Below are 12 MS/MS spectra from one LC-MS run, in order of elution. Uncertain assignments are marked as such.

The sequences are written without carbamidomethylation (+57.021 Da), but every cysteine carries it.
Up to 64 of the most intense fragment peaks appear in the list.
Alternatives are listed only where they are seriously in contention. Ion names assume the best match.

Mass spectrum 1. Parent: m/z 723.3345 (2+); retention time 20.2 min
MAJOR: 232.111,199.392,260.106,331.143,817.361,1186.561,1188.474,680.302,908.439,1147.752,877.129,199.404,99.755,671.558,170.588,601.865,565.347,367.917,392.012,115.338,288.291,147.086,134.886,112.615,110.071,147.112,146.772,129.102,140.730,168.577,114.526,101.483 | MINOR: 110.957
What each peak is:
147.112: y1 +K
680.302: y6
817.361: y7 +H
1186.561: y11
260.106: b2 +CV
331.143: b3 +A
129.102: y1-H2O
232.111: a2
110.071: H immonium
Plausible peptides: {"CVAINAHGQSTCK": "90%"}
Backbone bonds with an ion: 5 of 12

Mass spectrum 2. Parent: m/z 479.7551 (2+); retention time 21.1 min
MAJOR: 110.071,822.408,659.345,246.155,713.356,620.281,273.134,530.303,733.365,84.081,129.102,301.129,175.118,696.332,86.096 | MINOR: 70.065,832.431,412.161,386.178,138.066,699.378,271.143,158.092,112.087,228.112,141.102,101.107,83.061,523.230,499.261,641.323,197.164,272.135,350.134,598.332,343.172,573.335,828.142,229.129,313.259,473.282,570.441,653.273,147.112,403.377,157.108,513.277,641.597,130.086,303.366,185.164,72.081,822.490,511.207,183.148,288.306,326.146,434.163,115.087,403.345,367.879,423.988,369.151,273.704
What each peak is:
175.118: y1 +R
246.155: y2 +A
573.335: y5 +IVD
386.178: b3 +RND
499.261: b4 +I
598.332: b5 +V
713.356: b6 +D
157.108: y1-H2O
158.092: y1-NH3
229.129: y2-NH3
343.172: y3-H2O
369.151: b3-NH3
696.332: b6-NH3
72.081: V immonium
86.096: L/I immonium
112.087: R-NH3 immonium
Plausible peptides: {"RNDIVDAR": "99%"}
Backbone bonds with an ion: 5 of 7
Organism: Schistosoma mansoni
Looks chimeric with: HYEGLANR (2+, m/z 480.24): b2 301.129, y4 473.282, y5 530.303, y6 659.345, y7 822.408

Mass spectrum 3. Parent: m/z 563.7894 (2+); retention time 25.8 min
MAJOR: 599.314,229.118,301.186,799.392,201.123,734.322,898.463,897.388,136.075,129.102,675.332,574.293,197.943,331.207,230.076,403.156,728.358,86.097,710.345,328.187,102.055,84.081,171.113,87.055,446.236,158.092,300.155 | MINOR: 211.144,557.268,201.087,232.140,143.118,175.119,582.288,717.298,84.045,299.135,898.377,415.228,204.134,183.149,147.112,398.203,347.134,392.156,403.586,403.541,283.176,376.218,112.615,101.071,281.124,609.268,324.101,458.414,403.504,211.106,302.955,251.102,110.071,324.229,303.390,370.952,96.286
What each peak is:
147.112: y1 +K
204.134: y2 +G
301.186: y3 +P
415.228: y4 +N
599.314: y6 +PS
728.358: y7 +E
799.392: y8 +A
898.463: y9 +V
229.118: b2 +VE
328.187: b3 +V
129.102: y1-H2O
283.176: y3-H2O
398.203: y4-NH3
582.288: y6-NH3
710.345: y7-H2O
211.106: b2-H2O
201.123: a2
143.118: int VA-CO
171.113: int VA
201.087: int AE
281.124: int PSN-H2O
299.135: int PSN
300.155: int EVA
84.045: E-H2O immonium
84.081: K-NH3 immonium
87.055: N immonium
102.055: E immonium
Plausible peptides: {"VEVAEPSNPGK": "99%"}
Backbone bonds with an ion: 8 of 10

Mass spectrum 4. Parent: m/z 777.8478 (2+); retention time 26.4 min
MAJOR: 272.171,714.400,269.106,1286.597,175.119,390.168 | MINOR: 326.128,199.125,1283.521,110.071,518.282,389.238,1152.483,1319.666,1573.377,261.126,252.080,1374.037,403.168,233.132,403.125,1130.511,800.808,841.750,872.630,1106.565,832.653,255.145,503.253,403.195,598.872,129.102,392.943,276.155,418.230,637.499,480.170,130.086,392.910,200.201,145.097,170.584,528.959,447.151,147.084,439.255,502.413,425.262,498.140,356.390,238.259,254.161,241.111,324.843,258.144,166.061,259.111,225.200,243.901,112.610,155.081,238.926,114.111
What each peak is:
175.119: y1 +R
272.171: y2 +P
1130.511: y10
1286.597: y12 +GV
269.106: b2 +MH
326.128: b3 +G
1283.521: b12
254.161: y2-H2O
255.145: y2-NH3
241.111: a2
110.071: H immonium
Plausible peptides: {"MHGVNENTGEVDPR": "90%"}
Backbone bonds with an ion: 5 of 13

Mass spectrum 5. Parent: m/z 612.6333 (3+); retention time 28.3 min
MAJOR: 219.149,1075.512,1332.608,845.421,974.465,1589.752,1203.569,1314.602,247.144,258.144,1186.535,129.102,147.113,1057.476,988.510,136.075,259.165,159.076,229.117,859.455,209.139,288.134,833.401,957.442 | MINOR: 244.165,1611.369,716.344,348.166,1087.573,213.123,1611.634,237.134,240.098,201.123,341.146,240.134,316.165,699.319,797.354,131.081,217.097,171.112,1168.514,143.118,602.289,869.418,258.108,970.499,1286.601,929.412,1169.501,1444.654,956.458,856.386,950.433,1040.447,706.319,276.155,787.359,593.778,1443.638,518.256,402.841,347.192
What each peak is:
147.113: y1 +K
276.155: y2 +E
347.192: y3 +A
518.256: y5 +GN
845.421: y8 +GNR
974.465: y9 +E
1075.512: y10 +T
1203.569: y11 +Q
602.289: y11 2+
1332.608: y12 +E
716.344: y13 2+ +V
1589.752: y15 +SA
247.144: b2 +VF
129.102: y1-H2O
258.144: y2-H2O
956.458: y9-H2O
957.442: y9-NH3
1186.535: y11-NH3
593.778: y11-NH3 2+
1314.602: y12-H2O
316.165: b3-H2O
219.149: a2
131.081: int SA-CO
143.118: int AV-CO
159.076: int SA
171.112: int AV
201.123: int VE-CO
229.117: int VE
240.098: int EQ-H2O
258.108: int EQ
Plausible peptides: {"VFSAVEQTEGNRGNAEK": "99%"}
Backbone bonds with an ion: 11 of 16
Organism: Schistosoma mansoni

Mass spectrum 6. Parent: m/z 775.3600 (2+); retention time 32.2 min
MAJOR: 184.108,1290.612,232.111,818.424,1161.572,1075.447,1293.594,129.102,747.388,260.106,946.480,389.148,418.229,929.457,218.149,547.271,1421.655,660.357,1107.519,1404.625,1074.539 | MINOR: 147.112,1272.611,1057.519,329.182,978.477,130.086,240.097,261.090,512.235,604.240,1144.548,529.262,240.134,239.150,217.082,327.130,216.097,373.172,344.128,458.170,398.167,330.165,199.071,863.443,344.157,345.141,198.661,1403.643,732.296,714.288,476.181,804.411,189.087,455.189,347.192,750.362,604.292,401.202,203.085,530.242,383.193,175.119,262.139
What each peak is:
147.112: y1 +K
1161.572: y10
1290.612: y11 +E
1421.655: y12 +M
260.106: b2 +QM
389.148: b3 +E
129.102: y1-H2O
130.086: y1-NH3
1144.548: y10-NH3
1272.611: y11-H2O
1403.643: y12-H2O
1404.625: y12-NH3
232.111: a2
329.182: int QLS
Plausible peptides: {"QMEAFPCNPQLSK": "55%", "QMAEFPCNPQLSK": "15%"}
The order of two neighbouring residues is in doubt.
Looks chimeric with: KQWEDLNTTTADK (2+, m/z 775.37): y2 262.139, y7 750.362, y8 863.443, y9 978.477, y10 1107.519, y11 1293.594

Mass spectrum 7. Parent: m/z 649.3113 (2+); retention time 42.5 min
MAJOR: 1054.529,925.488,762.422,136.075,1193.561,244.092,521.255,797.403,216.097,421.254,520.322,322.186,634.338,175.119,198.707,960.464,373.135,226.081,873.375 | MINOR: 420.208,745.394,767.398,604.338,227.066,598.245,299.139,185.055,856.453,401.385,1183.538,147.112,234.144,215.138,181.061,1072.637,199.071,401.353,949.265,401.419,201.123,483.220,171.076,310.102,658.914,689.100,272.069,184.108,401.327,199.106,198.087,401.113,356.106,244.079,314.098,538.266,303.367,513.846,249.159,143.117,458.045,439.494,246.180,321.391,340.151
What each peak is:
175.119: y1 +R
322.186: y2 +F
421.254: y3 +V
520.322: y4 +V
762.422: y6 +NQ
925.488: y7 +Y
1054.529: y8 +E
244.092: b2 +NE
373.135: b3 +E
745.394: y6-NH3
226.081: b2-H2O
227.066: b2-NH3
356.106: b3-NH3
216.097: a2
136.075: Y immonium
Plausible peptides: {"NEEYNQVVFR": "99%"}
Backbone bonds with an ion: 7 of 9
Organism: Schistosoma mansoni
Looks chimeric with: M[Oxidation]KPEQQDIYYITGESK (3+, m/z 649.31): y1 147.112, y2 234.144, y4 420.208, y5 521.255, y6 634.338, y7 797.403, b7 873.375, y8 960.464

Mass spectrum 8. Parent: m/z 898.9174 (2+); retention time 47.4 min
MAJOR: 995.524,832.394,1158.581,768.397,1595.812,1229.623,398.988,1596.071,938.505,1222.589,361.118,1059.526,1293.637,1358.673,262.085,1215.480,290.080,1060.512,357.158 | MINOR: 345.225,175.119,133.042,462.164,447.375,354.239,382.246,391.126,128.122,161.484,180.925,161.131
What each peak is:
175.119: y1 +R
345.225: y3 +GL
832.394: y7
1059.526: y10 +GGL
1222.589: y11 +Y
1293.637: y12 +A
768.397: y7-CH4SO
938.505: y9-CH4SO
995.524: y10-CH4SO
1229.623: y12-CH4SO
1358.673: y13-CH4SO
357.158: b3-H2O
361.118: int CEA
391.126: int TCE
462.164: int TCEA
133.042: C(cam) immonium
Plausible peptides: {"LTCEAYGGLPNEM[Oxidation]GLR": "90%"}
Backbone bonds with an ion: 6 of 15
Organism: Schistosoma mansoni

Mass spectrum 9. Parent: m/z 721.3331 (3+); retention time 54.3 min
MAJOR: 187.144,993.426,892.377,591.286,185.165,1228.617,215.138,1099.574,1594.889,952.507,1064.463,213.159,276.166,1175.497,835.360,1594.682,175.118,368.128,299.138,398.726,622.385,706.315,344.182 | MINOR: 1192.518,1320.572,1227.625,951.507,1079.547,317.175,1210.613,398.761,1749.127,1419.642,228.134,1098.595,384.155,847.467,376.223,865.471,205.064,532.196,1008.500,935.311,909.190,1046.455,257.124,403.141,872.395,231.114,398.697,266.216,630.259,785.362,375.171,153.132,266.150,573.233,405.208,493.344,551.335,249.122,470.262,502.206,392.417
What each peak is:
175.118: y1 +R
276.166: y2 +T
405.208: y3 +E
591.286: y4 +W
706.315: y5 +D
835.360: y6 +E
892.377: y7 +G
993.426: y8 +T
1064.463: y9 +A
1192.518: y10 +Q
1320.572: y11 +Q
1419.642: y12 +V
213.159: b2 +IV
376.223: b3 +Y
1046.455: y9-H2O
1175.497: y10-NH3
185.165: a2
205.064: int GM[Oxidation]
228.134: int VQ
257.124: int QQ
368.128: int YGM[Oxidation]
375.171: int M[Oxidation]VQ
384.155: int YYG
Plausible peptides: {"IVYYGM[Oxidation]VQQATGEDWETR": "99%"}
Backbone bonds with an ion: 14 of 17

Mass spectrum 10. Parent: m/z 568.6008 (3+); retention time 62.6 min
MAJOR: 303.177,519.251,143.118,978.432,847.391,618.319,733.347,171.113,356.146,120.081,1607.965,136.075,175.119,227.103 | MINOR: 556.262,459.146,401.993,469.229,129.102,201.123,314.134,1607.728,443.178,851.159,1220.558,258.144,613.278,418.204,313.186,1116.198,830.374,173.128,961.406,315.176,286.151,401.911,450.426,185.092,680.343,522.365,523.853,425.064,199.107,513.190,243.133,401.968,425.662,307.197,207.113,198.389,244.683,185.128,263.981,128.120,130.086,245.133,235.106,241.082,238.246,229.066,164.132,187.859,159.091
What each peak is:
175.119: y1 +R
303.177: y2 +Q
418.204: y3 +D
519.251: y4 +T
618.319: y5 +V
733.347: y6 +D
847.391: y7 +N
978.432: y8 +M
1220.558: y10 +EL
171.113: b2 +AV
258.144: b3 +S
613.278: b6 +PEE
286.151: y2-NH3
961.406: y8-NH3
143.118: a2
173.128: int VT-CO
185.092: int SP
199.107: int PE-CO
201.123: int VT
227.103: int PE
243.133: int EL
245.133: int LM
314.134: int SPE
356.146: int PEE
443.178: int SPEE
469.229: int PEEL
Plausible peptides: {"AVSPEELMNDVTDQR": "99%"}
Backbone bonds with an ion: 12 of 14

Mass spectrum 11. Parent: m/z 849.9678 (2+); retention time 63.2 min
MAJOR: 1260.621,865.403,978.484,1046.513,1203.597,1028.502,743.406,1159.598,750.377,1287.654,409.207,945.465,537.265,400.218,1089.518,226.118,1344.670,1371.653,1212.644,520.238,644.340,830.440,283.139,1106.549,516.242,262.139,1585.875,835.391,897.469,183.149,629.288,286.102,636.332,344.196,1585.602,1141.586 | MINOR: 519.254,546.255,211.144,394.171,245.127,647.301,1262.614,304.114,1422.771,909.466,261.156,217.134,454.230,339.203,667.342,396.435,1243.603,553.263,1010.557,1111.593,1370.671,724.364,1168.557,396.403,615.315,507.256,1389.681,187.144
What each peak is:
261.156: y2 +NK
897.469: y8
1010.557: y9 +L
1111.593: y10 +T
1212.644: y11 +T
1422.771: y13 +PL
1585.875: y14 +Y
Plausible peptides: {"LYPLTTLSSSYVINK": "90%"}
Backbone bonds with an ion: 7 of 14
Looks chimeric with: KVGDPFVSDTIQGPQIDNVQFDK (3+, m/z 849.76): y2 262.139, b4 400.218, y3 409.207, y4 537.265, y5 636.332, b6 644.340, b7 743.406, y6 750.377, b8 830.440, y7 865.403, b9 945.465, y8 978.484, b10 1046.513, y9 1106.549, b11 1159.598, y10 1203.597, y11 1260.621, b12 1287.654, b13 1344.670

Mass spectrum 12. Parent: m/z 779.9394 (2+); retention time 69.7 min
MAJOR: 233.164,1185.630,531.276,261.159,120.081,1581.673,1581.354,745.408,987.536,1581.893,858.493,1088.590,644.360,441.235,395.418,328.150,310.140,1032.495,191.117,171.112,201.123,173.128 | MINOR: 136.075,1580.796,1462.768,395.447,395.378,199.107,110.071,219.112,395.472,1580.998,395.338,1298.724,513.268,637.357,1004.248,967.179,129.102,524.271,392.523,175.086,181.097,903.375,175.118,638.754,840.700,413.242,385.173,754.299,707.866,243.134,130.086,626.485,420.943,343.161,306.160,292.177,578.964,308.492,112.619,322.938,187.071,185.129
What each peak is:
531.276: y5
644.360: y6 +L
745.408: y7 +T
858.493: y8 +I
987.536: y9 +E
1088.590: y10 +T
1185.630: y11 +P
1298.724: y12 +I
261.159: b2 +FI
129.102: y1-H2O
130.086: y1-NH3
513.268: y5-H2O
233.164: a2
171.112: int PT-CO
181.097: int PT-H2O
187.071: int GE
199.107: int PT
243.134: int EI
310.140: int PTE-H2O
328.150: int PTE
385.173: int PTGE
413.242: int TLPT
441.235: int IPTE
120.081: F immonium
Plausible peptides: {"FIIPTEITLPTGEK": "99%"}
Backbone bonds with an ion: 8 of 13
Organism: Schistosoma mansoni

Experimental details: Species of origin: Schistosoma mansoni. The digestion used trypsin. The experiment used Q Exactive HF as its mass spectrometer.